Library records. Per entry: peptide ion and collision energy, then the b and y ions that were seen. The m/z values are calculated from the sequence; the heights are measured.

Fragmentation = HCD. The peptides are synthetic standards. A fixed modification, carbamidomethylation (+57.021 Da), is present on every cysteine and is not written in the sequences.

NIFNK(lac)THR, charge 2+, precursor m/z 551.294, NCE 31
(175.1190 m/z, 37) y_1; (228.1343 m/z, 35) b_2; (312.1779 m/z, 8) y_2; (364.1959 m/z, 4) y_5++; (375.2027 m/z, 6) b_3; (413.2256 m/z, 12) y_3; (437.7301 m/z, 32) y_6++; (464.2378 m/z, 1) b_7++
(489.2456 m/z, 2) b_4; (494.2722 m/z, 7) y_7++; (613.3416 m/z, 12) y_4; (689.3617 m/z, 5) b_5; (727.3846 m/z, 39) y_5; (874.4530 m/z, 100) y_6; (927.4683 m/z, 1) b_7; (987.5370 m/z, 1) y_7

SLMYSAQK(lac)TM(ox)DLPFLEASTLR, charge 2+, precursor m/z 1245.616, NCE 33
(175.1190 m/z, 38) y_1; (201.1234 m/z, 28) b_2; (288.2030 m/z, 7) y_2; (332.1638 m/z, 19) b_3; (476.2827 m/z, 11) y_4; (547.3198 m/z, 22) y_5; (676.3624 m/z, 19) y_6; (789.4465 m/z, 8) y_7
(1033.5676 m/z, 100) y_9; (1146.6517 m/z, 27) y_10; (1261.6787 m/z, 21) y_11; (1509.7617 m/z, 18) y_13; (1709.8778 m/z, 9) y_14

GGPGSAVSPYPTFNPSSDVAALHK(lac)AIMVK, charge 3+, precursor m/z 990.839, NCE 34
(147.1128 m/z, 27) y_1; (212.1030 m/z, 18) b_3; (246.1812 m/z, 16) y_2; (269.1244 m/z, 29) b_4; (356.1565 m/z, 27) b_5; (377.2217 m/z, 33) y_3; (427.1936 m/z, 43) b_6; (449.7626 m/z, 7) y_7++
(490.3058 m/z, 18) y_4; (506.3046 m/z, 4) y_8++; (526.2620 m/z, 30) b_7; (541.8232 m/z, 3) y_9++; (561.3429 m/z, 29) y_5; (577.3417 m/z, 3) y_10++; (613.2940 m/z, 23) b_8; (626.8759 m/z, 3) y_11++
(710.3468 m/z, 4) b_9; (727.9054 m/z, 3) y_13++; (761.4590 m/z, 31) y_6; (819.9478 m/z, 27) y_15++; (873.4101 m/z, 15) b_10; (876.9693 m/z, 10) y_16++; (898.5179 m/z, 53) y_7; (950.5035 m/z, 7) y_17++
(970.4629 m/z, 5) b_11; (1011.6019 m/z, 21) y_8; (1049.5537 m/z, 71) y_19++; (1082.6390 m/z, 29) y_9; (1131.0853 m/z, 12) y_20++; (1153.6761 m/z, 37) y_10; (1179.6117 m/z, 23) y_21++; (1218.5790 m/z, 8) b_13
(1223.1278 m/z, 17) y_22++; (1252.7446 m/z, 21) y_11; (1332.6219 m/z, 10) b_14; (1367.7715 m/z, 15) y_12; (1454.8036 m/z, 16) y_13; (1541.8356 m/z, 15) y_14; (1638.8883 m/z, 100) y_15; (1752.9313 m/z, 24) y_16
(1899.9998 m/z, 4) y_17

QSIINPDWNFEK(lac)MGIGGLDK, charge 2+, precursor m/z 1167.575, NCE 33
(147.1128 m/z, 28) y_1; (216.0979 m/z, 52) b_2; (262.1397 m/z, 16) y_2; (329.1819 m/z, 100) b_3; (432.2453 m/z, 9) y_4; (442.2660 m/z, 38) b_4; (489.2667 m/z, 34) y_5; (653.3617 m/z, 24) b_6
(659.3723 m/z, 16) y_7; (790.4128 m/z, 22) y_8; (990.5289 m/z, 14) y_9; (1119.5714 m/z, 8) y_10; (1380.6827 m/z, 9) y_12

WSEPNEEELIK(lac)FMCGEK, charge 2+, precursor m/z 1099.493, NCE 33
(147.1128 m/z, 42) y_1; (274.1186 m/z, 43) b_2; (276.1554 m/z, 14) y_2; (333.1768 m/z, 100) y_3; (403.1612 m/z, 27) b_3

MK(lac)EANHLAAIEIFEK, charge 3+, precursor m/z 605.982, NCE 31
(147.1128 m/z, 100) y_1; (276.1554 m/z, 42) y_2; (332.1638 m/z, 25) b_2; (392.1763 m/z, 45) b_6++; (423.2238 m/z, 19) y_3; (425.2395 m/z, 11) y_7++; (448.7184 m/z, 24) b_7++; (517.3000 m/z, 11) y_9++
(519.7555 m/z, 1) b_9++; (576.2975 m/z, 55) b_10++; (646.2865 m/z, 41) b_5; (665.3505 m/z, 25) y_5; (697.3608 m/z, 5) b_12++; (742.8908 m/z, 22) y_13++; (778.4345 m/z, 4) y_6; (783.3454 m/z, 11) b_6
(842.9489 m/z, 14) y_14++; (849.4716 m/z, 14) y_7; (920.5088 m/z, 59) y_8; (1033.5928 m/z, 35) y_9; (1038.5037 m/z, 5) b_9; (1280.6304 m/z, 3) b_11

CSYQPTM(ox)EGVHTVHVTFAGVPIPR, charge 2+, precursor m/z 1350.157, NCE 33
(272.1717 m/z, 27) y_2; (482.3085 m/z, 78) y_4; (638.3984 m/z, 39) y_6; (709.4355 m/z, 31) y_7; (765.9306 m/z, 16) y_14++; (856.5040 m/z, 20) y_8; (957.5516 m/z, 63) y_9; (1056.6200 m/z, 32) y_10
(1081.0648 m/z, 26) y_20++; (1193.6790 m/z, 100) y_11; (1292.7473 m/z, 30) y_12; (1393.7950 m/z, 48) y_13; (1530.8540 m/z, 70) y_14

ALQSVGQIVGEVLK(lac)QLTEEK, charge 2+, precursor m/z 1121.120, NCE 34
(147.1128 m/z, 30) y_1; (185.1284 m/z, 57) b_2; (276.1554 m/z, 37) y_2; (313.1870 m/z, 60) b_3; (400.2191 m/z, 41) b_4; (405.1980 m/z, 10) y_3; (499.2875 m/z, 22) b_5; (506.2457 m/z, 54) y_4
(556.3090 m/z, 14) b_6; (619.3297 m/z, 55) y_5; (684.3675 m/z, 24) b_7; (747.3883 m/z, 64) y_6; (779.4404 m/z, 15) y_13++; (797.4516 m/z, 20) b_8; (947.5044 m/z, 85) y_7; (1060.5885 m/z, 54) y_8
(1159.6569 m/z, 40) y_9; (1288.6995 m/z, 24) y_10; (1345.7209 m/z, 97) y_11; (1444.7893 m/z, 100) y_12; (1557.8734 m/z, 36) y_13; (1685.9320 m/z, 13) y_14; (1742.9535 m/z, 56) y_15

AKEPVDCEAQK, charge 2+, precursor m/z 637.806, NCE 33
(147.1128 m/z, 14) y_1; (200.1394 m/z, 14) b_2; (275.1714 m/z, 4) y_2; (318.1445 m/z, 2) y_5++; (329.1819 m/z, 4) b_3; (425.1922 m/z, 2) y_7++; (426.2347 m/z, 1) b_4; (500.7238 m/z, 14) b_9++
(525.3031 m/z, 2) b_5; (640.3301 m/z, 4) b_6; (1000.4404 m/z, 100) b_9

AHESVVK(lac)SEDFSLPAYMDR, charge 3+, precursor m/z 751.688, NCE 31
(105.0553 m/z, 1) b_2++; (175.1190 m/z, 18) y_1; (209.1033 m/z, 8) b_2; (290.1459 m/z, 1) y_2; (338.1459 m/z, 5) b_3; (376.6734 m/z, 23) y_6++; (412.2191 m/z, 3) b_7++; (421.1864 m/z, 3) y_3
(425.1779 m/z, 3) b_4; (433.2155 m/z, 2) y_7++; (455.7351 m/z, 1) b_8++; (520.2563 m/z, 1) b_9++; (524.2463 m/z, 9) b_5; (577.7698 m/z, 4) b_10++; (584.2497 m/z, 9) y_4; (623.3148 m/z, 12) b_6
(651.3041 m/z, 1) b_11++; (655.2868 m/z, 9) y_5; (672.3005 m/z, 1) y_11++; (694.8201 m/z, 2) b_12++; (752.3396 m/z, 100) y_6; (823.4308 m/z, 15) b_7; (865.4087 m/z, 7) y_14++; (865.4236 m/z, 7) y_7
(910.4629 m/z, 4) b_8; (952.4557 m/z, 17) y_8; (958.4589 m/z, 1) y_16++; (1039.5055 m/z, 1) b_9; (1099.5240 m/z, 5) y_9; (1154.5323 m/z, 5) b_10; (1214.5510 m/z, 5) y_10; (1301.6008 m/z, 2) b_11
(1343.5936 m/z, 2) y_11; (1388.6328 m/z, 1) b_12; (1430.6256 m/z, 2) y_12; (1501.7169 m/z, 1) b_13; (1630.7417 m/z, 1) y_13